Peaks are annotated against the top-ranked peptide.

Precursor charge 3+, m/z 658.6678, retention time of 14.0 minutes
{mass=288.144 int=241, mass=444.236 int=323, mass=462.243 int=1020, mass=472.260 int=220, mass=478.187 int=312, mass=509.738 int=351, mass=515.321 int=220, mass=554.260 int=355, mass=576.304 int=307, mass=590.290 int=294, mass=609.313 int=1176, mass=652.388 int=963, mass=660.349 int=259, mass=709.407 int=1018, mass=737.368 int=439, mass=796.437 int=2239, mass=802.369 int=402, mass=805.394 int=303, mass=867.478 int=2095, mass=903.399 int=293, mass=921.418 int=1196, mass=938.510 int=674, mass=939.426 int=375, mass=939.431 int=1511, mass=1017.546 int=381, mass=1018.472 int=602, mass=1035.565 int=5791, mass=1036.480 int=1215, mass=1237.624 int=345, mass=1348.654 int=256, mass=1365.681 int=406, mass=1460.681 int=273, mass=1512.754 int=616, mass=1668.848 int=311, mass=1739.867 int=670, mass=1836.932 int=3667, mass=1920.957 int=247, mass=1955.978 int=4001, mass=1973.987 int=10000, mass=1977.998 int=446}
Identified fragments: 1973.987 -> prec, 1035.565 -> y10, 1836.932 -> y18, 796.437 -> y7, 867.478 -> y8, 939.431 -> b9, 1036.480 -> b10, 921.418 -> b9-H2O, 609.313 -> b6, 462.243 -> b5, 709.407 -> y6, 652.388 -> y5, 938.510 -> y9, 1739.867 -> y17, 1512.754 -> y14, 1018.472 -> b10-H2O, 737.368 -> b7, 1365.681 -> y13, 1017.546 -> y10-H2O, 554.260 -> b11++, 509.738 -> b10-H2O++, 1237.624 -> y12, 444.236 -> b5-H2O, 1668.848 -> y16, 1348.654 -> y13-NH3, 288.144 -> b3-H2O, 515.321 -> y4
Likeliest peptide: HPAGVFQSDPAASGHNLLR (confident)
Modifications: none | Formula: C86H132N28O26 | Calculated monoisotopic mass: 1972.9868 Da | Precursor mass error: -2.6 ppm | Matched intensity: 83% | Bond coverage: 13 of 18 | Protein: Major facilitator superfamily MFS_1 (Amuc_2000, B2UP40) | Residues: 192-210 | Measured neutral mass: 1972.982 Da | Residues the ladder does not order: G4-V5, S8-D9, N16-R19

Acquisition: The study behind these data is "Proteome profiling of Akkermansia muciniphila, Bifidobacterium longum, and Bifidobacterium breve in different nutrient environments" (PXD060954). This sample is of Akkermansia muciniphila ATCC BAA-835 origin. The sample: strain: ATCC BAA-835; treatment: monoculture; medium: BHI base medium; material: cell pellet; time: 24 h. Peptides were generated by digestion with trypsin. The spectra were recorded on timsTOF Pro.